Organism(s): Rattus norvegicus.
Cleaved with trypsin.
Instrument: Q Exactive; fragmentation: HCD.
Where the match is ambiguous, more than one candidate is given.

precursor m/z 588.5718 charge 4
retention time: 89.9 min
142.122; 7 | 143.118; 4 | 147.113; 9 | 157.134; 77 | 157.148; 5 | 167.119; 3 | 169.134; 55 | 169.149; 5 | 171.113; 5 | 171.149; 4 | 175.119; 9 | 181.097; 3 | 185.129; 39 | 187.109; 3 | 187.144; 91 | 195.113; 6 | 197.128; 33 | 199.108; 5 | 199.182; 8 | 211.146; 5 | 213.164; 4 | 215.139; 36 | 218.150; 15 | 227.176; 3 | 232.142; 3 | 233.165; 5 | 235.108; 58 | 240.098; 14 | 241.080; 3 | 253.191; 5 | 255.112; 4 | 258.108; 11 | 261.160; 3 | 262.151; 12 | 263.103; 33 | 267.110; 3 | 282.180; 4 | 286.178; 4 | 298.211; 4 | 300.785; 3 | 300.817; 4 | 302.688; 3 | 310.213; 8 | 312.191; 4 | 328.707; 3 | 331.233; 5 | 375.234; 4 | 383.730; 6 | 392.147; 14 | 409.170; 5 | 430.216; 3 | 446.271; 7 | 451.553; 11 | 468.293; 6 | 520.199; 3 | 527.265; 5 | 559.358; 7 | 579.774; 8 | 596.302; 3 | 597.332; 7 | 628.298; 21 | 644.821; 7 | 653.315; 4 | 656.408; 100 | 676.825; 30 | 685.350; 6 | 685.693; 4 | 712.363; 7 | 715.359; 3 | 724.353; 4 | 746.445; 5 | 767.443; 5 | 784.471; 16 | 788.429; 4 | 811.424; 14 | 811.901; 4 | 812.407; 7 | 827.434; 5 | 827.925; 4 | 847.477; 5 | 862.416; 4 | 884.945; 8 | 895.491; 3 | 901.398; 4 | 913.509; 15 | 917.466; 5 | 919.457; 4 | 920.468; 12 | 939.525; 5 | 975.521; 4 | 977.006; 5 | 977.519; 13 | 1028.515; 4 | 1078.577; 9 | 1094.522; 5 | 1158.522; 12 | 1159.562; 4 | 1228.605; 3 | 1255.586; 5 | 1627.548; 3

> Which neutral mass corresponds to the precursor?
Neutral mass = 4 × (m/z − 1.00728) = 2350.258 Da.

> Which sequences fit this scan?
ALLTLADGGRDESLKVDEHLAK, probability 0.99

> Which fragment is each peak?
147.113 [y1] | 157.134 [a2] | 167.119 [b2-H2O] | 185.129 [b2] | 218.150 [y2] | 286.178 [int(TLA)] | 298.211 [b3] | 331.233 [y3] | 468.293 [y4] | 597.332 [y5] | 685.350 [y19+++] | 712.363 [y6] | 811.424 [y7] | 827.434 [y15++] | 884.945 [y16++] | 920.468 [y17++] | 939.525 [y8] | 977.006 [y18++]
Probably co-isolated: TLPVPPPEAHASM[Oxidation]MLR, charge 3, m/z 588.30; its peaks: 175.119 [y1] | 215.139 [b2] | 312.191 [b3] | 653.315 [y5] | 724.353 [y6] | 1255.586 [y11]